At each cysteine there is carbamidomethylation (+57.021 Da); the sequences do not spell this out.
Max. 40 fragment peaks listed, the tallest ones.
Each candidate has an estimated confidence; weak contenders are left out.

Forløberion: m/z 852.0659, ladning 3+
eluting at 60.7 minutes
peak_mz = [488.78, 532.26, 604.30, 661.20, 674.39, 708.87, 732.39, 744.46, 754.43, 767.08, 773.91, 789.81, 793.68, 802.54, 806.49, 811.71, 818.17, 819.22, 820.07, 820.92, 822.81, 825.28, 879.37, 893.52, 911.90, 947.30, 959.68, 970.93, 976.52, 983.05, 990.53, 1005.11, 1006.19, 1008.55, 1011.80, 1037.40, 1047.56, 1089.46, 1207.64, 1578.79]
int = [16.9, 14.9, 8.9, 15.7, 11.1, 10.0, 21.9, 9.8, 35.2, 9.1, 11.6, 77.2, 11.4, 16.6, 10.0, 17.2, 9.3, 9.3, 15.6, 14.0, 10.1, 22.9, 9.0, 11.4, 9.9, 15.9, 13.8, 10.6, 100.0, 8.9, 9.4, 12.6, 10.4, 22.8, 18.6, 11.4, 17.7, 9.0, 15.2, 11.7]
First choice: EVEHVLDADPELCAPFAESK[Formyl]NR (40%)
Observed mass: 2553.176 Da
What each peak is:
  976.52 y8
  789.81 b14++
  754.43 b13++
  1008.55 b9
  732.39 y6
  1011.80 b18++
  1047.56 y9
  488.78 y8++
  947.30 b17++
  661.20 y11++ or y5
  1207.64 y10
  532.26 y4
  1578.79 b14
  773.91 y13++
  893.52 b8
  674.39 b12++
  911.90 b16++
  990.53 b9-H2O
  879.37 y7
  604.30 y10++

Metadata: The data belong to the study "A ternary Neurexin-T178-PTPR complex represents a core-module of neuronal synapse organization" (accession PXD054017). Species in the dataset: Mus musculus and Rattus norvegicus. The digestion used trypsin. The fragmentation method was CID. MS2 resolution: low (0.5 m/z tolerance).